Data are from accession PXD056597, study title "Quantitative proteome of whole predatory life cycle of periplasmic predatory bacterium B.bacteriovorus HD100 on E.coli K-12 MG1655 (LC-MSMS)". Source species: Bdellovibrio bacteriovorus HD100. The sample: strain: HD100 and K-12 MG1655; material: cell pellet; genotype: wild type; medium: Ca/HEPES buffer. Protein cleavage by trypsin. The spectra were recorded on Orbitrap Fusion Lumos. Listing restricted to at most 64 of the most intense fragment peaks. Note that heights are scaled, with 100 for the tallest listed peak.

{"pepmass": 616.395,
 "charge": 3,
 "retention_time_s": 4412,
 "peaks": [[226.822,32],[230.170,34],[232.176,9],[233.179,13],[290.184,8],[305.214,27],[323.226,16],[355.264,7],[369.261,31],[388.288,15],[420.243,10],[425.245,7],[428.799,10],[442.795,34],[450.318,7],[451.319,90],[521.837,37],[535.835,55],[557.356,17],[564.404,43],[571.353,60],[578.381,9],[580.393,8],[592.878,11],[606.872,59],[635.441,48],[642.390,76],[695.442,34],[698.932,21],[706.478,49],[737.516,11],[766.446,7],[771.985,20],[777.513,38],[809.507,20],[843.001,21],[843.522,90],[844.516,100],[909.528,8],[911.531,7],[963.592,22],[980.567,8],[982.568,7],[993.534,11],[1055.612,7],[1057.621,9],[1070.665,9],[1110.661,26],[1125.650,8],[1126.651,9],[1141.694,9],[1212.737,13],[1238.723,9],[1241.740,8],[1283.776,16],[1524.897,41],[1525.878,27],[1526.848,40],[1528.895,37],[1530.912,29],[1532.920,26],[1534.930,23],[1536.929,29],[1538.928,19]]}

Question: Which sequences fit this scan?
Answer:
1) [TMTpro]-K[TMTpro]FWAAAIK[TMTpro] 99%

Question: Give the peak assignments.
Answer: y1 451.319, b6^2+ 642.390, b4^2+ 571.353, b5^2+ 606.872, b3^2+ 535.835, y4 706.478, y3 635.441, y2 564.404, y5 777.513, b2^2+ 442.795, b1^2+ 369.261, tag ion 305.214, y7 1110.661, y6 963.592, b7^2+ 698.932, b6 1283.776, b5 1212.737, b1 737.516, b3 1070.665, b4 1141.694

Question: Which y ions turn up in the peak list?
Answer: y1, y2, y3, y4, y5, y6 and y7.

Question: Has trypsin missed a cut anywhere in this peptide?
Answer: 1, C-terminal to K1.

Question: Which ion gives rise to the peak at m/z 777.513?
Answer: Assignment for m/z 777.513: y5, i.e. the last 5 residues (AAAIK), charge 1+.